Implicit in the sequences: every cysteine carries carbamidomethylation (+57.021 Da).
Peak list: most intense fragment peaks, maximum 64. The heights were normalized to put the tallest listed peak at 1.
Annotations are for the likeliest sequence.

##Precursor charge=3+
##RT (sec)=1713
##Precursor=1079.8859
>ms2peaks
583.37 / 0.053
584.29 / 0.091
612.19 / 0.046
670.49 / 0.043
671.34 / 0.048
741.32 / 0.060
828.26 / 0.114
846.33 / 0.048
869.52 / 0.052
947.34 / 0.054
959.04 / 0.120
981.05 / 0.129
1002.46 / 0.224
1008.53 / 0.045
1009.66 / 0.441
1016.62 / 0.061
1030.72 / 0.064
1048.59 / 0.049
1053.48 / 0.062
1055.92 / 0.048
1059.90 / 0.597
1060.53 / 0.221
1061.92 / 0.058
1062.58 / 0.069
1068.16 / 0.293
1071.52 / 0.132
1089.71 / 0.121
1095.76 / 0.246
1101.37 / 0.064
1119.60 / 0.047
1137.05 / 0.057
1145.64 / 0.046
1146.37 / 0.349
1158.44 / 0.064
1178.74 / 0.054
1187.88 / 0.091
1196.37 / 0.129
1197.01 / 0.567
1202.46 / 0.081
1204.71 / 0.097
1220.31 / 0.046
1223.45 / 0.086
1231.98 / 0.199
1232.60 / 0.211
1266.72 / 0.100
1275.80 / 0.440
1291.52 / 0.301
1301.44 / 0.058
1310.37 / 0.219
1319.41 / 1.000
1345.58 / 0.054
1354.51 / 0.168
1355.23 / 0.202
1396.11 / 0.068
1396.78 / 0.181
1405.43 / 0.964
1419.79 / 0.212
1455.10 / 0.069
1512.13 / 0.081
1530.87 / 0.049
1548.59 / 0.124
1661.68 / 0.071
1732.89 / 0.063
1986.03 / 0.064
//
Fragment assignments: 1319.41 [y26²⁺], 1405.43 [y28²⁺], 1059.90 [y20²⁺], 1197.01 [y23²⁺], 1009.66 [y19²⁺], 1275.80 [y25²⁺], 1146.37 [y22²⁺], 1095.76 [y21²⁺], 1310.37 [y26-H2O²⁺], 1232.60 [y24²⁺], 1354.51 [y27²⁺], 981.05 [y18²⁺], 828.26 [b10-H2O], 1266.72 [y25-H2O²⁺], 1187.88 [y23-H2O²⁺], 584.29 [b7-NH3], 1223.45 [y24-H2O²⁺ or y24-NH3²⁺], 1512.13 [y31²⁺], 1202.46 [b14-H2O], 1455.10 [y29²⁺], 1101.37 [b13-H2O], 1137.05 [y22-H2O²⁺], 947.34 [b11], 583.37 [b7-H2O], 1048.59 [b12], 671.34 [b8-NH3], 846.33 [b10], 1119.60 [b13]
Candidate peptides: {"NTGGVTASSATTATGNSTTAVLTKADQQISQQK": "90%"}
PTMs: none
Elemental formula: C131H225N41O54
Precursor mass error: +7.4 ppm
Cleavages seen: 13 of 32
Source protein: Lipoprotein (lp_0473, F9UKV7)
Protein positions: 28-60
Measured neutral mass: 3236.636 Da

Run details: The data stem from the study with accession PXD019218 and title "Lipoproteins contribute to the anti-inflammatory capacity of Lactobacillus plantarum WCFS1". Sample source (organism): Lactiplantibacillus plantarum WCFS1. Sample conditions: strain: WCFS1; material: culture supernatant proteins; medium: chemically defined medium; extract: TCA precipitation, SDS-PAGE gel slices; genotype: lgt deletion mutant; fraction: gel slice 5. Digestion protease: trypsin. Acquisition: CID on LTQ Orbitrap. Low-resolution MS/MS; allow 0.5 m/z on fragment masses.